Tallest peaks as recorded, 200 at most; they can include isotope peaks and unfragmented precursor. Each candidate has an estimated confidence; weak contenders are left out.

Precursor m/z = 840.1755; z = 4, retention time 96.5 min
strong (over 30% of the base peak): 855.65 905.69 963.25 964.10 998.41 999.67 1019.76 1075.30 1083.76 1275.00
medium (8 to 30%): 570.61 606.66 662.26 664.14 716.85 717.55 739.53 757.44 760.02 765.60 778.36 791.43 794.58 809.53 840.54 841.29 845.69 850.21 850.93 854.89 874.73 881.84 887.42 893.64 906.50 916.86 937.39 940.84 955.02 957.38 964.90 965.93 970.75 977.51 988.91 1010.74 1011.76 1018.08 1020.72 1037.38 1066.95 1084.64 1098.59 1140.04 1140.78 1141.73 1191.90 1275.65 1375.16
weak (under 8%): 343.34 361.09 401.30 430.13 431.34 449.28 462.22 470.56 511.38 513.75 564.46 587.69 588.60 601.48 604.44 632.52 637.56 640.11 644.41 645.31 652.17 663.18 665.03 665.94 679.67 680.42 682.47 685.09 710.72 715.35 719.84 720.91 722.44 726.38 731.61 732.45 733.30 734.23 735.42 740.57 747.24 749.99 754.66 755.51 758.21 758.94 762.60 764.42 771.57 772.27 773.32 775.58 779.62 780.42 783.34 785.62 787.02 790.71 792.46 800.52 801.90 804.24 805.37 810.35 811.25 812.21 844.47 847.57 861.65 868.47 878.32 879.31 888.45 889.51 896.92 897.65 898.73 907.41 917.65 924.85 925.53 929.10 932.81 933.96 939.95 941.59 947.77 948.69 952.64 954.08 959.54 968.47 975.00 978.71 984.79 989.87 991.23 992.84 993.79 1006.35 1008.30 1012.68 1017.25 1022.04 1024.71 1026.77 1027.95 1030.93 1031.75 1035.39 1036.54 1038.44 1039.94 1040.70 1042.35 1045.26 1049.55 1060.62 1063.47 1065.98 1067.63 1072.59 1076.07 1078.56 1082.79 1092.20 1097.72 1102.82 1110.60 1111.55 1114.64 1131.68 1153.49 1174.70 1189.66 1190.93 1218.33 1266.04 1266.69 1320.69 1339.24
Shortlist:
1. FTLSC[Carbamidomethyl]AEPATLQLDTPVADDRWHMVLLTR as its M+1 isotope, 0.35
2. FTLSC[Carbamidomethyl]AEPATLQ[Deamidated]LDTPVADDRWHMVLLTR, 0.15
3. FTLSC[Carbamidomethyl]AEPATLQLDTPVADDR[Deamidated]WHMVLLTR, 0.15
Precursor neutral mass: 3356.673 Da (M+1 peak)
Ions assigned (best match):
601.48	y5
732.45	y6
664.14	y10^2+
854.89	y14^2+
570.61	y14^3+
905.69	y15^2+
963.25	y16^2+
1019.76	y17^2+
1083.76	y18^2+
1140.04	y19^2+
1275.00	y22^2+
1375.16	y24^2+
449.28	b4
809.53	b7
977.51	b9
1078.56	b10
662.26	b6-H2O
791.43	b7-H2O
765.60	b14-H2O^2+
663.18	b6-H2O M+1
792.46	b7-H2O M+1
810.35	b7 M+1
978.71	b9 M+1

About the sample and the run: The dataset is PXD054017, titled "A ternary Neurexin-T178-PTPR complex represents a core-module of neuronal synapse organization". The study covers Mus musculus and Rattus norvegicus. Proteins were subjected to digestion with trypsin. The method of fragmentation was CID. Low-resolution MS/MS; allow 0.5 m/z on fragment masses.